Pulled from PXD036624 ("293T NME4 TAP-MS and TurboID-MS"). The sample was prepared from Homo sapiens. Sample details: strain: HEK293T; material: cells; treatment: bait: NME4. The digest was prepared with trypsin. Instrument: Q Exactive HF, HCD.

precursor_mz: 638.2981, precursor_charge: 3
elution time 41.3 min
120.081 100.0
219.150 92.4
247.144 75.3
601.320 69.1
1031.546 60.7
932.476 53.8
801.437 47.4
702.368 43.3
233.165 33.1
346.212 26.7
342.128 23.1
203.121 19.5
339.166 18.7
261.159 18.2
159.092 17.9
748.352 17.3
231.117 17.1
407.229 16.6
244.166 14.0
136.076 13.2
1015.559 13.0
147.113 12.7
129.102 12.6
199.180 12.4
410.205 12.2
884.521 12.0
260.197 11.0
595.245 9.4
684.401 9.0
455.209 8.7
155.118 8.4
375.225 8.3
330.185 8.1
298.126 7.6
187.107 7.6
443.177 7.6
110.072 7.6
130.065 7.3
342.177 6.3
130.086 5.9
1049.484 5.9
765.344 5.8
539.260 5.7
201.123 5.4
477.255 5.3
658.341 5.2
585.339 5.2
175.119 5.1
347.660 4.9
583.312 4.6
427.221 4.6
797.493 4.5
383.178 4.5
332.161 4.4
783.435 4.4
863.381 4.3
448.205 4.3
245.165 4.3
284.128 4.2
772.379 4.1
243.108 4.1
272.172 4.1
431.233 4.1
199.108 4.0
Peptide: [+42.0106]-HMFHVAWVDPEDPYK, unlikely
Fragment ions: 147.11 is y(1) +K | 407.23 is y(3) +PY | 748.35 is y(6) +PED | 863.38 is y(7) +D | 595.25 is b(4) | 298.13 is b(4) 2+ | 347.66 is b(5) 2+ +V | 765.34 is b(6) +A | 383.18 is b(6) 2+ | 129.10 is y(1)-H2O | 130.09 is y(1)-NH3 | 342.13 is int DPE | 110.07 is imm. H | 120.08 is imm. F | 136.08 is imm. Y | 159.09 is imm. W